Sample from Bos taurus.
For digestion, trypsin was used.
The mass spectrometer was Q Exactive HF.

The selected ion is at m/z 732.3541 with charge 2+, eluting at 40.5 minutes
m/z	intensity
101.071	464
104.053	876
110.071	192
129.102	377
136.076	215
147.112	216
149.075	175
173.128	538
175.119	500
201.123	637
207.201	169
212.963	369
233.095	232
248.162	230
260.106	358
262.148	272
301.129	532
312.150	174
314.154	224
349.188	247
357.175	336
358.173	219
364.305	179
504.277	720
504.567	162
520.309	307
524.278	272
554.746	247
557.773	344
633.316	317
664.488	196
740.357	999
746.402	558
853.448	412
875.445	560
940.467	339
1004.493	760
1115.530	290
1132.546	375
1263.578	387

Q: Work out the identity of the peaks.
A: 104.053 -> imm M | 1004.493 -> y9 | 504.277 -> y5 | 201.123 -> b2 | 875.445 -> y8 | 746.402 -> y7 | 173.128 -> a2 | 101.071 -> imm Q | 1263.578 -> y11 | 129.102 -> y1-18 | 1132.546 -> y10 | 260.106 -> internal MQ | 557.773 -> y10-18(2+) | 633.316 -> y6 | 1115.530 -> y10-17 | 233.095 -> internal TM | 248.162 -> y2 | 314.154 -> b3-18 | 358.173 -> internal GAQT | 147.112 -> y1

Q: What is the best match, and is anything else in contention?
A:
1. VTMQEELEGAQTK, probability 99%